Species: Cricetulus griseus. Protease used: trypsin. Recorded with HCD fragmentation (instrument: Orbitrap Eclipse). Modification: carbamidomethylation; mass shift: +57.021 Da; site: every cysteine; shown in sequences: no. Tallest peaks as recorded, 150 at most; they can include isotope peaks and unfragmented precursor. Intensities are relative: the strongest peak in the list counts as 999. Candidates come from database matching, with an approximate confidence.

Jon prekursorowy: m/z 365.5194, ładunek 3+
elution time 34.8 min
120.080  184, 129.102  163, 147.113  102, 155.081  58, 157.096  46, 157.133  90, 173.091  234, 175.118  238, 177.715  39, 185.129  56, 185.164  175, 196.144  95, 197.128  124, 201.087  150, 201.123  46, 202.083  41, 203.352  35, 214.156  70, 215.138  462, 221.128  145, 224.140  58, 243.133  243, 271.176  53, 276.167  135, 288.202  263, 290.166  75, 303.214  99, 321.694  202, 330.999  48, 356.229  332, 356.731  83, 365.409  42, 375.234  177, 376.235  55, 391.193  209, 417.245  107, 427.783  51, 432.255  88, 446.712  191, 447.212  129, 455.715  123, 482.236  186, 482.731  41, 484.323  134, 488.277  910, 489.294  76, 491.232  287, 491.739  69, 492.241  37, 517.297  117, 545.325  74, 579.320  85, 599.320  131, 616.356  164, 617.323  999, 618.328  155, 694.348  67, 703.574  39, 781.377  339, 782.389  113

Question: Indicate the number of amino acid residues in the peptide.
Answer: Residues: 9.

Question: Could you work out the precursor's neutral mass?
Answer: The calculation (m/z − 1.00728) × 3 returns 1093.536 Da.

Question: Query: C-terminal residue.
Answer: Arginine, i.e. R.

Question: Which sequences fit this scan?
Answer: IAESDFEKR
Probability: 99%

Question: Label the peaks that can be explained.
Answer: 175.118 [y1] | 303.214 [y2] | 432.255 [y3] | 579.320 [y4] | 290.166 [y4^2] | 694.348 [y5] | 781.377 [y6] | 391.193 [y6^2] | 455.715 [y7^2] | 491.232 [y8^2] | 185.129 [b2] | 446.712 [y7-H2O^2] | 157.133 [a2] | 120.080 [F immonium] | 447.212 [y7-H2O^2 13C]